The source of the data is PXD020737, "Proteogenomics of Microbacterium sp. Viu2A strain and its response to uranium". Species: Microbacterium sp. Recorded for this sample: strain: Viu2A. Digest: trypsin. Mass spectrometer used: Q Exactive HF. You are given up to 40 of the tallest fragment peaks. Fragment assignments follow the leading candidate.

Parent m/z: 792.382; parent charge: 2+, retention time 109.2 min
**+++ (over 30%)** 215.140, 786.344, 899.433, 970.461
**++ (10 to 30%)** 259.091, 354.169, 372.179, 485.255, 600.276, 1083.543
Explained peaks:
| m/z | ion |
|---|---|
| 485.255 | y(3)+ |
| 600.276 | y(4)+ |
| 786.344 | y(6)+ |
| 899.433 | y(7)+ |
| 970.461 | y(8)+ |
| 1083.543 | y(9)+ |
| 372.179 | b(3)+ |
| 354.169 | b(3)-H2O+ |
| 215.140 | a(2)+ |
| 259.091 | internal EE |
ID: ELEELALADDYFR - secure
Molecular formula: C71H106N16O25